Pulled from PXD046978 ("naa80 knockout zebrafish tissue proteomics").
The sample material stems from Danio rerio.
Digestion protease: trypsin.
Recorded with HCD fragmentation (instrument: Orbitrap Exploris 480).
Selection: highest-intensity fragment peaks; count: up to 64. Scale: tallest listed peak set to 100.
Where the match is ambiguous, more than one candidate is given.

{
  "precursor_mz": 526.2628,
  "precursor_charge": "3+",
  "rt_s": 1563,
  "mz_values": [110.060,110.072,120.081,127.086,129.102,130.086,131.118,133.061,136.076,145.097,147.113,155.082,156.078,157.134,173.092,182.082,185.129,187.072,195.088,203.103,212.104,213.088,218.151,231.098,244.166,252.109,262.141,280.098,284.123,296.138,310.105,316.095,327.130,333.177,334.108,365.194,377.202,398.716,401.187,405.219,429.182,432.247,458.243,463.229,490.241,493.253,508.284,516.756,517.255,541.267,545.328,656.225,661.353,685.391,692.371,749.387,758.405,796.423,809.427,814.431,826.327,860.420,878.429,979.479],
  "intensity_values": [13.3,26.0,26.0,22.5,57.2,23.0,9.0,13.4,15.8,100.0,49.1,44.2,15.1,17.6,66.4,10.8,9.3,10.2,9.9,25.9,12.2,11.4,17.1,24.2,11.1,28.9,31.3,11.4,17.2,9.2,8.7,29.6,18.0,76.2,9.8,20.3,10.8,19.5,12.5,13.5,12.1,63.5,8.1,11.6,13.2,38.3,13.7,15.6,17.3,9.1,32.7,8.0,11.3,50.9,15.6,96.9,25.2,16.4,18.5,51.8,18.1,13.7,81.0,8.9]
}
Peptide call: NHIQPNDPTQVDAK (99%)
Calculated mass: 1575.7641 Da; Precursor error: +1.5 ppm; Matched intensity: 29%; Cleavages seen: 9 of 13; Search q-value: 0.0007; From protein: ATP synthase F(0) complex subunit 8 (mt-atp8, Q9MIY6); Organism: Danio rerio; Precursor neutral mass: 1575.767 Da; Peptide ends: one end was not made by the enzyme; Order taken from the database: N1-H2, P5-D7, T9-Q10
Peaks accounted for: 110.07 H immonium, 129.10 y1-H2O, 130.09 y1-NH3, 147.11 y1, 218.15 y2, 252.11 b2, 327.13 internal-PND, 333.18 y3, 365.19 b3, 401.19 b7-H2O 2+, 432.25 y4, 493.25 b4, 661.35 y6, 758.41 y7